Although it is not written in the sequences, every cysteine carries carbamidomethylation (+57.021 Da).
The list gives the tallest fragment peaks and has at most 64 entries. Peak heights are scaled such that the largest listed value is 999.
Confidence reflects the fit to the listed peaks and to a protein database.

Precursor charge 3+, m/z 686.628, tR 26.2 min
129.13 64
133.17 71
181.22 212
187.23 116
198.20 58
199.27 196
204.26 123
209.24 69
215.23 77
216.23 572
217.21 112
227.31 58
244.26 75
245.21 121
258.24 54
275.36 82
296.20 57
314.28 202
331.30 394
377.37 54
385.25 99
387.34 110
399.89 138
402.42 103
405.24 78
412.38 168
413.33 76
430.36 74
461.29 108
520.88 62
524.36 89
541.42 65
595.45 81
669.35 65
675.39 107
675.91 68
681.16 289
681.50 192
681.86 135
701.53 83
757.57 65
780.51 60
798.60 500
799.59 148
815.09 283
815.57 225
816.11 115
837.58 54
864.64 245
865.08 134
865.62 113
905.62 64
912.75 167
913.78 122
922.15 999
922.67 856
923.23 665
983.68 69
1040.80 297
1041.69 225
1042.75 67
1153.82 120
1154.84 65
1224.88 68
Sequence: SQDVDECALGANPCEHAGK
Estimated confidence: 0.99
Calculated monoisotopic mass: 2056.8579 Da; Bond coverage: 14 of 18; Protein match: Neurogenic locus notch homolog protein 1 (Notch1, Q01705); Precursor neutral mass: 2056.862 Da; Stretches of unproven order: S1-Q2, E6-C7, A11-N12, G18-K19
Peak identities: 187.23 (y2-NH3), 198.20 (b2-H2O), 199.27 (b2-NH3), 204.26 (y2), 216.23 (b2), 258.24 (y3-NH3), 275.36 (y3), 314.28 (b3-NH3), 331.30 (b3), 399.89 (y7^2), 412.38 (y4), 430.36 (b4), 520.88 (y10^2), 524.36 (y5-NH3), 541.42 (y5), 701.53 (y6), 757.57 (y14^2), 780.51 (y7-H2O), 798.60 (y7), 799.59 (y7+i), 815.09 (y15^2 or b15-H2O^2), 864.64 (y16^2), 905.62 (b8), 922.15 (y17^2), 983.68 (y9), 1153.82 (y11), 1154.84 (y11+i), 1224.88 (y12)

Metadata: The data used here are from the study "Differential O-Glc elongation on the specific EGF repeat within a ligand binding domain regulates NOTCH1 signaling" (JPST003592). Species in the dataset: Homo sapiens and Mus musculus. The study examines how O-glucose glycans on EGF repeats of Notch receptors are elongated with galactose and sialic acid, and how this site-specific elongation on NOTCH1 EGF10 affects ligand binding and signalling. Glycopeptides from NOTCH1–3 EGF repeats were mapped by mass spectrometry, together with enzyme knockouts and point mutants. The proteins were cleaved with trypsin. Acquired on Orbitrap Fusion with HCD. Fragment tolerance: 0.5 m/z.